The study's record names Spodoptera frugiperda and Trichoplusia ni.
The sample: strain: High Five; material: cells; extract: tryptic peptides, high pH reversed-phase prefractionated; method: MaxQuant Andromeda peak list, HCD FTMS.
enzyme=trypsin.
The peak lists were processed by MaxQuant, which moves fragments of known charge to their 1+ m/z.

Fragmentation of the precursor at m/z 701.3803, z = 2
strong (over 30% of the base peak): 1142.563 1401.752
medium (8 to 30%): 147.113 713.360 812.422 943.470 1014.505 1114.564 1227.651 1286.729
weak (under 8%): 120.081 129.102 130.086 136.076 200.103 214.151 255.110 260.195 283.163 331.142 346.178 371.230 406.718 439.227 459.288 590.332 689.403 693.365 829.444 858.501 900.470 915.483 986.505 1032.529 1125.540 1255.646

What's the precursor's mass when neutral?
In daltons, 1400.746, from (m/z − 1.00728) × 2.

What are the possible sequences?
DRLVNDVMAQIK
ID confidence: 99%

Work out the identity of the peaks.
y1-H2O 129.102; y1-NH3 130.086; y1 147.113; internal-AQ 200.103; b2-NH3 255.110; y2 260.195; internal-MAQ 331.142; y3-NH3 371.230; b7^2 406.718; y4 459.288; y5 590.332; y6 689.403; b6 713.360; b7 812.422; y8-H2O 900.470; b8 943.470; a9 986.505; b9 1014.505; a10 1114.564; b10-NH3 1125.540; b10 1142.563; a11 1227.651; b11 1255.646; y11 1286.729; prec 1401.752

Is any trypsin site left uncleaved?
Number missed: 1, directly after R2.

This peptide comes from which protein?
Protein kinase C and casein kinase substrate in neurons protein 1 isoform X1 (LOC118270919, A0A9R0DRU4, Spodoptera frugiperda), residues 134 to 145 (other genes whose proteins hold it: 2).

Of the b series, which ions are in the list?
b6, b7, b8, b9, b10 and b11.